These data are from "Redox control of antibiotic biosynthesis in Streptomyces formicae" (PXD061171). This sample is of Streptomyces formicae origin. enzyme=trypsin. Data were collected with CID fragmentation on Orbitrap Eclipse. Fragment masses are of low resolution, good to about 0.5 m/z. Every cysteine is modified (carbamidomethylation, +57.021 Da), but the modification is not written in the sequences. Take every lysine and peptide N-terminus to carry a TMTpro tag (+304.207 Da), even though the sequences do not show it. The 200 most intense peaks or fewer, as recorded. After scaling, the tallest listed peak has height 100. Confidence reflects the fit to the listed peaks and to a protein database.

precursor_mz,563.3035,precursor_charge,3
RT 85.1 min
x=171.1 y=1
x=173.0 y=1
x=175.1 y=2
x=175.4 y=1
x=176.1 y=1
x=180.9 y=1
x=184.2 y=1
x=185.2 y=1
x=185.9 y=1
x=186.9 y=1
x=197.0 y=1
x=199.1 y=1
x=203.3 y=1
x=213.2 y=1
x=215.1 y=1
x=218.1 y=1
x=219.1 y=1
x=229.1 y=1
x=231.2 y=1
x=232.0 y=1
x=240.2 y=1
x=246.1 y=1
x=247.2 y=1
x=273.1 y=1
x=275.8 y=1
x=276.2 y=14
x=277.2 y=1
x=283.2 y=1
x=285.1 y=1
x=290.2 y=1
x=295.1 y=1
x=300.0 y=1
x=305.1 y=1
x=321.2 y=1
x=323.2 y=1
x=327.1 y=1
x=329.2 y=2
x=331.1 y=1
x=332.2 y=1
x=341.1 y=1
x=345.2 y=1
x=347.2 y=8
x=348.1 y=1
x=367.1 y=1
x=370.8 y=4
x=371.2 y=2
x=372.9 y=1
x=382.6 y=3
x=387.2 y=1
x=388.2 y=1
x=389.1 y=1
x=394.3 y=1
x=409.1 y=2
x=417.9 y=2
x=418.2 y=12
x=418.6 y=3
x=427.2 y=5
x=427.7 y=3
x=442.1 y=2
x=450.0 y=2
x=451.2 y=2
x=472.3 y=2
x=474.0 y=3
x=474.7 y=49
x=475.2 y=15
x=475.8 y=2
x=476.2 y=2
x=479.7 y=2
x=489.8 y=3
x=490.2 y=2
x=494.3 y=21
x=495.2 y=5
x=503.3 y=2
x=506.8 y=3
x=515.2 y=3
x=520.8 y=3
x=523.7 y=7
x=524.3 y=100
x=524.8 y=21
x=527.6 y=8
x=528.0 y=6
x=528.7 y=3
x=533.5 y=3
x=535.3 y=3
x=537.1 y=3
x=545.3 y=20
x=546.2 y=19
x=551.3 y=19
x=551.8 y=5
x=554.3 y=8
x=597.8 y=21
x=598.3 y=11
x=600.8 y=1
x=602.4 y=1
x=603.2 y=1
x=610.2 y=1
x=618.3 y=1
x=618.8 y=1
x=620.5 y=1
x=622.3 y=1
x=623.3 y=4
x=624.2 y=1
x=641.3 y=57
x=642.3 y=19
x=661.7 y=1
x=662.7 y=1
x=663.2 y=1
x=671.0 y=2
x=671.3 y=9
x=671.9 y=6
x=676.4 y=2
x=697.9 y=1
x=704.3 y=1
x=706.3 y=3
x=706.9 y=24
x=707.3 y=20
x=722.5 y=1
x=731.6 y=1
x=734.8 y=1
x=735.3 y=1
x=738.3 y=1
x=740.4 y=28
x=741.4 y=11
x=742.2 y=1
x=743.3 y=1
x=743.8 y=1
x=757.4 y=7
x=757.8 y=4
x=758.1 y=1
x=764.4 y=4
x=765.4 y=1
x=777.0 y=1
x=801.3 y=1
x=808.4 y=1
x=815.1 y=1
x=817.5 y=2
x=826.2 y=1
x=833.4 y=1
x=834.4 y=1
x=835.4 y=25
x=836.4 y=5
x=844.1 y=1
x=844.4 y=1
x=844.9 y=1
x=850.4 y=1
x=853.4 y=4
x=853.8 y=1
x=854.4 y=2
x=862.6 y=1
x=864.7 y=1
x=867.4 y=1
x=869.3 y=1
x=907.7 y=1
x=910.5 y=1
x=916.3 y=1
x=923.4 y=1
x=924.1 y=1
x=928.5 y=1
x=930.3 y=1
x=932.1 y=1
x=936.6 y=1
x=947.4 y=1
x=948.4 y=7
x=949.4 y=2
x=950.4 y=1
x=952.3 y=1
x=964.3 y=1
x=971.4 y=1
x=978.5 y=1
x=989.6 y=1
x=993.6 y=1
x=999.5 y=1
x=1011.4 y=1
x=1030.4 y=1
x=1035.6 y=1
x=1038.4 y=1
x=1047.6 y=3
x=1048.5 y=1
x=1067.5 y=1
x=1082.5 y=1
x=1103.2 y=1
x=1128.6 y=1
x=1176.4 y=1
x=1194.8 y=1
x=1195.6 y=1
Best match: TEDGGALVFFATR
Match probability: 0.99
Formula: C70[13C]7H119N17[15N]2O23; Calculated mass: 1686.8902 Da; Bond coverage: 10 of 12; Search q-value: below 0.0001
Ion assignments: 175.1 (y1); 276.2 (y2); 329.2 (y3-H2O); 347.2 (y3); 370.8 (y6(2+)); 418.2 (b6(2+) or y7-H2O(2+)); 427.2 (y7(2+)); 474.7 (b7(2+)); 494.3 (y4); 495.2 (y4 isotope); 515.2 (b8-H2O(2+)); 524.3 (b8(2+)); 535.3 (b2); 597.8 (b9(2+)); 623.3 (y5-H2O); 624.2 (y5-H2O isotope); 641.3 (y5); 642.3 (y5 isotope); 671.3 (b10(2+)); 706.9 (b11(2+)); 707.3 (b4); 740.4 (y6); 741.4 (y6 isotope); 757.4 (b12(2+)); 764.4 (b5); 765.4 (b5 isotope); 835.4 (b6); 853.4 (y7); 948.4 (b7); 949.4 (b7 isotope); 1047.6 (b8); 1048.5 (b8 isotope)